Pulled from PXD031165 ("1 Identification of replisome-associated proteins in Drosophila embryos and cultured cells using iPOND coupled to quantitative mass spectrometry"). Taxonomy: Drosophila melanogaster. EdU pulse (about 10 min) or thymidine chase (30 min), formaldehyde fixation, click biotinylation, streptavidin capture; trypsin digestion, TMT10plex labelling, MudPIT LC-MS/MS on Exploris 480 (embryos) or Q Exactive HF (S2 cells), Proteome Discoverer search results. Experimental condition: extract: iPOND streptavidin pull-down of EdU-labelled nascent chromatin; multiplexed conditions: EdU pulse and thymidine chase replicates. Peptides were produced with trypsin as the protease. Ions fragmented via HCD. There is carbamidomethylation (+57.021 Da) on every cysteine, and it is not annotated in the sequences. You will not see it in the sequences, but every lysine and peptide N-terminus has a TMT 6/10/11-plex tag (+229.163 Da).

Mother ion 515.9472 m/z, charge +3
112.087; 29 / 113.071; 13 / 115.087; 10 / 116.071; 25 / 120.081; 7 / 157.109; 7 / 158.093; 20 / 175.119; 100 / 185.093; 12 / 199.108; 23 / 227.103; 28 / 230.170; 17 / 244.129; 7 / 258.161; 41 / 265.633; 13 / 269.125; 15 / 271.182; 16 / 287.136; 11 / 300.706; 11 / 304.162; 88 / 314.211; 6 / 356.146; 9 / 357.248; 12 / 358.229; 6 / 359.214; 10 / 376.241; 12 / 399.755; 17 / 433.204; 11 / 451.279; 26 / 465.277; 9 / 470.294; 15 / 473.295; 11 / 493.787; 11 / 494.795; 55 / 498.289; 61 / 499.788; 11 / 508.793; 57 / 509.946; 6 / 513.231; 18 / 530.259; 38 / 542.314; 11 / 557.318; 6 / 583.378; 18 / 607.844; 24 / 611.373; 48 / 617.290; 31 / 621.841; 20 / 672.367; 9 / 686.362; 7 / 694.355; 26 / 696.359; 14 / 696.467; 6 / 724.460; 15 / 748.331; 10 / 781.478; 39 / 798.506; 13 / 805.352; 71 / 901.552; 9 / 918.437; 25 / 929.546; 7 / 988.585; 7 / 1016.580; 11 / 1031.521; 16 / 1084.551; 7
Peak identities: imm. R-NH3 at 112.087 | y(1)-H2O at 157.109 | y(1)-NH3 at 158.093 | y(1) at 175.119 | int SP at 185.093 | int PE-CO at 199.108 | int PE at 227.103 | tag ion at 230.170 | b(2)²⁺ at 258.161 | y(4)²⁺ at 265.633 | y(2)-NH3 at 287.136 | y(2) at 304.162 | int PEE at 356.146 | b(1) at 359.214 | b(5)²⁺ at 399.755 | y(3) at 433.204 | b(6)²⁺ at 465.277 | b(2)-NH3 at 498.289 | b(7)-H2O²⁺ at 499.788 | b(7)²⁺ at 508.793 | precursor-H2O³⁺ at 509.946 | y(4)-NH3 at 513.231 | y(4) at 530.259 | b(8)²⁺ at 557.318 | b(3)-NH3 at 611.373 | y(5) at 617.290 | b(9)²⁺ at 621.841 | b(10)²⁺ at 686.362 | b(4)-NH3 at 724.460 | y(6) at 748.331 | b(5)-NH3 at 781.478 | b(5) at 798.506 | y(7) at 805.352 | a(6) at 901.552 | y(8) at 918.437 | b(6) at 929.546 | a(7) at 988.585 | b(7) at 1016.580 | y(9) at 1031.521
Suggested sequence: ERLIGMSPEER - 99%
Modified residues: only the fixed ones; Elemental formula: C62[13C]4H113N18[15N]O21S; Bonds covered: 10 of 10; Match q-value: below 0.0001; Order taken from the database: none